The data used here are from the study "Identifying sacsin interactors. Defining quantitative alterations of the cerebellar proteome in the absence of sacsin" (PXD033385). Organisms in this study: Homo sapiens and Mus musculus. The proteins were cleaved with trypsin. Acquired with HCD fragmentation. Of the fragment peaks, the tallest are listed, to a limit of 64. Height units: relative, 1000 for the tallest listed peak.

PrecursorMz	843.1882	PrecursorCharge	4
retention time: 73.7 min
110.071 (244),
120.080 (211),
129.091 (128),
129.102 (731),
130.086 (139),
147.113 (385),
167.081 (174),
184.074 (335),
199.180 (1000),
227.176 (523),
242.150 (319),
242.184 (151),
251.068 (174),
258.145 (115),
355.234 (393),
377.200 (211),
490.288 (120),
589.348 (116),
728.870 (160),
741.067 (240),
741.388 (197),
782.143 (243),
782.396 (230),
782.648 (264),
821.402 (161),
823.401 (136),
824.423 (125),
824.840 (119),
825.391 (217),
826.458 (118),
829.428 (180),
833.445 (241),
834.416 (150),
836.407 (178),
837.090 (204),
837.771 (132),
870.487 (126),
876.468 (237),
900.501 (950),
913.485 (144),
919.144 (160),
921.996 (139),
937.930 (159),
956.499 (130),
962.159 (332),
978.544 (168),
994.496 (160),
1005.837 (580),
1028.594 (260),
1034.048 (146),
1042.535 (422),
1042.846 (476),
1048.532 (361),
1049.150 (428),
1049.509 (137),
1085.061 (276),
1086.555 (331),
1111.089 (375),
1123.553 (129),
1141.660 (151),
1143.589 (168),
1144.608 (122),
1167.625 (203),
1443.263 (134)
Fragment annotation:
147.113,y1 +K
377.200,y3 +TE
490.288,y4 +I
589.348,y5 +V
900.501,y8 +PDV
1028.594,y9 +K
870.487,y15^2
921.996,y16^2 +C
978.544,y17^2 +L
1111.089,y19^2 +HQ
741.067,y19^3
1167.625,y20^2 +I
919.144,y23^3 +EEY
962.159,y24^3 +E
1005.837,y25^3 +M
1048.532,y26^3 +Q
227.176,b2 +IL
355.234,b3 +Q
937.930,b15^2
129.102,y1-H2O
130.086,y1-NH3
258.145,y2-H2O
913.485,y16-NH3^2
1034.048,y18-NH3^2
199.180,a2
242.150,int(LQ)
242.184,int(LK)
110.071,imm(H)
Putative peptide: ILQMEEEYIHQLCEDIIQLKPDVVITEK
Estimated probability: 0.99
Modified residues: none
Molecular formula: C150H245N35O48S2
Calculated monoisotopic mass: 3368.7248 Da
Bonds covered: 16 of 27
Protein match: T-complex protein 1 subunit gamma (Cct3, P80318)
Protein positions: 267-294
Taxon: Mus musculus
Measured neutral mass: 3368.724 Da
Order taken from the database: E6-Y8, H10-Q11, E14-D15, I16-L19, P21-V23, T26-E27